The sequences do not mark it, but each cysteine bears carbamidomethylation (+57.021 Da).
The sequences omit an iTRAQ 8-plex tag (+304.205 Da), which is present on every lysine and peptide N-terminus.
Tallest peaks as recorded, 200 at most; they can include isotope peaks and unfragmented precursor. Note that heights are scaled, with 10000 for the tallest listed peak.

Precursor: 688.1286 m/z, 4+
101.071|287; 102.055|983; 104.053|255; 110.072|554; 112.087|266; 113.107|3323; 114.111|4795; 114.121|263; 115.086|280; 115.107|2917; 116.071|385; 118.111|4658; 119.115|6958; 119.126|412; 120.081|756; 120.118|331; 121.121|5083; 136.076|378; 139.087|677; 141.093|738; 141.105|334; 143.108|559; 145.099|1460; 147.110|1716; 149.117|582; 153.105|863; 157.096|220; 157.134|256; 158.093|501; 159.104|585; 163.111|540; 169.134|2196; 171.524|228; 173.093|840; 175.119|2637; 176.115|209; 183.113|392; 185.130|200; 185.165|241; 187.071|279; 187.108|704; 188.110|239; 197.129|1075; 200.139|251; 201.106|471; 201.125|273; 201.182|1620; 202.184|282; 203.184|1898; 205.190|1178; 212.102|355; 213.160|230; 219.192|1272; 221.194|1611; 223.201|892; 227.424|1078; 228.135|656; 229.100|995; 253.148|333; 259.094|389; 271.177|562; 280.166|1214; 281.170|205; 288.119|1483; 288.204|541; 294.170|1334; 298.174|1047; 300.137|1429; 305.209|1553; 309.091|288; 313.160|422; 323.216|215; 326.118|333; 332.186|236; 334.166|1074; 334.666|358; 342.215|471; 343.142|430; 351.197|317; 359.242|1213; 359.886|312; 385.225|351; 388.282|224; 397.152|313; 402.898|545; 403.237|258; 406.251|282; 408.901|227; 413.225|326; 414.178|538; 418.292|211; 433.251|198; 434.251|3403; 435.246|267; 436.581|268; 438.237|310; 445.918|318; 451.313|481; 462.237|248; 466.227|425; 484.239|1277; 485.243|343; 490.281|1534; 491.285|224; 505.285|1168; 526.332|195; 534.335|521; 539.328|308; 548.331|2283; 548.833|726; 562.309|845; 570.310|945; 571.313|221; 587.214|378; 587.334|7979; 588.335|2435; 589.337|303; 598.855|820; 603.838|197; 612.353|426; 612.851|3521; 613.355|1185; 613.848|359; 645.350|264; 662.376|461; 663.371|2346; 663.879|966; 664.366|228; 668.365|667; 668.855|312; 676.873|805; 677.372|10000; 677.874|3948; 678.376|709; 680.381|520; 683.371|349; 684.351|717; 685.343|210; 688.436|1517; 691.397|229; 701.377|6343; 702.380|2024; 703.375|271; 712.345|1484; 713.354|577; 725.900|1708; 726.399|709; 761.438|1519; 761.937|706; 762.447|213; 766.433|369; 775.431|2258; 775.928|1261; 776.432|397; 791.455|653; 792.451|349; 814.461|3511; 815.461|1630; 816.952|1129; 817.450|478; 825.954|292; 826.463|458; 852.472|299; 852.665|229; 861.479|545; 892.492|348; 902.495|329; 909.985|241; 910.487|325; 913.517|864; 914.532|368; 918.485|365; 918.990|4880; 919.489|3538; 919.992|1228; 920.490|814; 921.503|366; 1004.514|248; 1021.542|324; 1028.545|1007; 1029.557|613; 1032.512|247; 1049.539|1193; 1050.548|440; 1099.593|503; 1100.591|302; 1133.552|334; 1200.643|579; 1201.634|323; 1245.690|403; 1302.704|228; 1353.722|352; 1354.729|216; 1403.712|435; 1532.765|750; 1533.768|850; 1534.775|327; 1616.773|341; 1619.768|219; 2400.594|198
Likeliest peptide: EAGTKEEPVTADVINPMALR (prob. 99%)
Theoretical neutral mass: 2748.4941 Da; Cleavages seen: 19 of 19; Observed mass: 2748.485 Da
Fragment annotation:
b7²⁺: 677.372
y5: 587.334
reporter ion: 119.115
y6: 701.377
reporter ion: 121.121
b12²⁺: 918.990
reporter ion: 114.111
reporter ion: 118.111
b7²⁺ M+1: 677.874
b12²⁺ M+1: 919.489
b6²⁺: 612.851
y7: 814.461
b1: 434.251
reporter ion: 113.107
reporter ion: 115.107
y1: 175.119
y5 M+1: 588.335
b4: 663.371
b5²⁺: 548.331
b9²⁺: 775.431
internal PV-CO: 169.134
y6 M+1: 702.380
b8²⁺: 725.900
y7 M+1: 815.461
tag ion: 305.209
y4: 490.281
internal TAD: 288.119
internal PMA: 300.137
y5²⁺: 294.170
internal PVTAD: 484.239
b9²⁺ M+1: 775.928
b12²⁺ M+2: 919.992
internal PVT-H2O: 280.166
y3: 359.242
b6²⁺ M+1: 613.355
b2: 505.285
b10-H2O²⁺: 816.952
internal PV: 197.129
internal PVT: 298.174
y9: 1028.545
internal PM: 229.100
imm E: 102.055
y5-NH3: 570.310
y8: 913.517
b3: 562.309
internal TA: 173.093
b12²⁺ M+3: 920.490
b5²⁺ M+1: 548.833
y6-NH3: 684.351
b7²⁺ M+2: 678.376
b8²⁺ M+1: 726.399
b7-H2O²⁺: 668.365
internal IN: 228.135
y9 M+1: 1029.557
y11: 1200.643
y2-NH3: 271.177
b11²⁺: 861.479
y2: 288.204
internal NPMA: 414.178
y10: 1099.593
y1-NH3: 158.093
b10-H2O²⁺ M+1: 817.450
internal PM-CO: 201.106
y3-NH3: 342.215
internal NPM: 343.142
b9²⁺ M+2: 776.432
internal EE: 259.094
b9-H2O²⁺: 766.433
internal NP: 212.102
b7: 1353.722
internal PVTAD M+1: 485.243
reporter ion: 120.118
b12-NH3²⁺: 910.487
y6²⁺: 351.197
b7-NH3²⁺: 668.855
b5-H2O²⁺: 539.328
y5 M+2: 589.337
y10 M+1: 1100.591
b11-H2O²⁺: 852.472
b10²⁺: 825.954
a1: 406.251
internal AD: 187.071
imm R-NH3: 112.087
b4-H2O: 645.350
reporter ion: 114.121
imm M: 104.053
internal IN-CO: 200.139
internal VI-CO: 185.165
b12-H2O²⁺: 909.985
internal VI: 213.160
y4 M+1: 491.285
y5-NH3 M+1: 571.313
b7 M+1: 1354.729
internal PVT-H2O M+1: 281.170
b6-H2O²⁺: 603.838

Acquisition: The sample comes from Capra hircus. Recorded for this sample: strain: Anhui white goat; material: ovary; itraq mix: prepubertal and pubertal ovaries. Enzyme: trypsin. Instrument | Q Exactive HF.